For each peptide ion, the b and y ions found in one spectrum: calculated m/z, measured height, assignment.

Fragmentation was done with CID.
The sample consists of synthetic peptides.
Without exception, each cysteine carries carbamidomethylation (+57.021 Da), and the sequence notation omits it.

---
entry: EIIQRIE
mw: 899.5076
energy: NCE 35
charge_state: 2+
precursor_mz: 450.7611
x: [148.060, 243.134, 261.145, 273.156, 320.692, 329.698, 356.218, 377.235, 386.240, 417.246, 484.277, 545.304, 640.378, 658.388, 753.462]
int: [29, 17, 17, 4, 6, 58, 50, 8, 2, 100, 4, 76, 5, 37, 15]
ion: ["y1", "b2", "y2", "y4^2", "b5^2", "y5^2", "b3", "b6^2", "y6^2", "y3", "b4", "y4", "b5", "y5", "b6"]

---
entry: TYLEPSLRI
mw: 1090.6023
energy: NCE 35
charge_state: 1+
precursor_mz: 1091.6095
x: [401.287, 585.372, 691.330, 714.414, 804.414, 827.499, 960.515, 990.562]
int: [1, 100, 1, 4, 2, 3, 27, 2]
ion: ["y3", "y5", "b6", "y6", "b7", "y7", "b8", "y8"]

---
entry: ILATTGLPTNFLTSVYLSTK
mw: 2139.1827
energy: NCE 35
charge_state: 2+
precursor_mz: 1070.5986
x: [335.193, 399.260, 448.277, 557.329, 611.340, 670.413, 710.408, 735.896, 767.466, 792.438, 797.440, 868.514, 871.472, 898.488, 921.996, 957.515, 982.557, 1011.572, 1014.057, 1129.625, 1158.641, 1242.709, 1272.683, 1343.757, 1373.731, 1470.784, 1529.857, 1583.868, 1640.889, 1692.921, 1741.937]
int: [2, 1, 2, 4, 6, 9, 2, 5, 1, 2, 4, 2, 4, 5, 8, 6, 2, 5, 2, 1, 6, 2, 3, 1, 2, 100, 3, 3, 8, 1, 3]
ion: ["y3", "b4", "y4", "b6", "y5", "b7", "y6", "y13^2", "b8", "y14^2", "y7", "b9", "y16^2", "y8", "y17^2", "y18^2", "b10", "y9", "y19^2", "b11", "y10", "b12", "y11", "b13", "y12", "y13", "b15", "y14", "y15", "b16", "y16"]

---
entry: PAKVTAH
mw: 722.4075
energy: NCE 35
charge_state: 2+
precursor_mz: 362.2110
x: [156.077, 169.097, 227.114, 249.158, 278.166, 284.676, 297.192, 313.685, 328.162, 396.261, 427.230, 497.308, 555.325, 568.345, 626.362]
int: [70, 35, 12, 2, 18, 3, 28, 18, 30, 20, 53, 5, 100, 62, 37]
ion: ["y1", "b2", "y2", "b5^2", "y5^2", "b6^2", "b3", "y6^2", "y3", "b4", "y4", "b5", "y5", "b6", "y6"]

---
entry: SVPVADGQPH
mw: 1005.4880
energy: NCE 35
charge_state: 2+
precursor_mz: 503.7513
x: [187.108, 410.701, 624.274, 820.395]
int: [1, 100, 2, 6]
ion: ["b2", "y8^2", "y6", "y8"]